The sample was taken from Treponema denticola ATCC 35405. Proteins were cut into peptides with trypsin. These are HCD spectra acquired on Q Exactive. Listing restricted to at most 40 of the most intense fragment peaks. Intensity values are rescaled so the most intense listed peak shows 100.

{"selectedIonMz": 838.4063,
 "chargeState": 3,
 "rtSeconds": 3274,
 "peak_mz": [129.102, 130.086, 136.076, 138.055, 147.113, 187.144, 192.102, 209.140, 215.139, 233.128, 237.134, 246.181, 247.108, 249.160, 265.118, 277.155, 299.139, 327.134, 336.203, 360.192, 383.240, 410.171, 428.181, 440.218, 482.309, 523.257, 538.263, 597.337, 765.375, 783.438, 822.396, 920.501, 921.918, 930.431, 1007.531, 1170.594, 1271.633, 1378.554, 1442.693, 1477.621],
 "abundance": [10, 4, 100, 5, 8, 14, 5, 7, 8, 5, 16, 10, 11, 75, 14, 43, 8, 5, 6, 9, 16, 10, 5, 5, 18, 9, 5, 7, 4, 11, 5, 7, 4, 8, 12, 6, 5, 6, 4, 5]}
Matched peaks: y1-H2O at 129.102, y1-NH3 at 130.086, imm Y at 136.076, y1 at 147.113, int(TI-CO) at 187.144, int(VH-CO) at 209.140, int(TI) at 215.139, int(VH) at 237.134, y2 at 246.181, int(YT-H2O) at 247.108, a2 at 249.160, int(YT) at 265.118, b2 at 277.155, int(YY-CO) at 299.139, int(YY) at 327.134, int(VHV) at 336.203, y3 at 383.240, int(YYT-H2O) at 410.171, int(YYT) at 428.181, b3 at 440.218, y4 at 482.309, b4-H2O at 523.257, y5 at 597.337, y14++ at 765.375, y7 at 783.438, y15++ at 822.396, y8 at 920.501, y17-NH3++ at 921.918, y17++ at 930.431, y9 at 1007.531, y10 at 1170.594, y11 at 1271.633, y13 at 1442.693
Ranking:
* LYYTITDNSGNTYSHSVDVHVK	firm, 99%
Mods: none; Molecular formula: C111H165N29O38; Calculated mass: 2512.1870 Da; Error: +4.0 ppm; Protein: Uncharacterized protein (TDE_2708, Q73J68); Taxon: Treponema denticola; Measured neutral mass: 2512.197 Da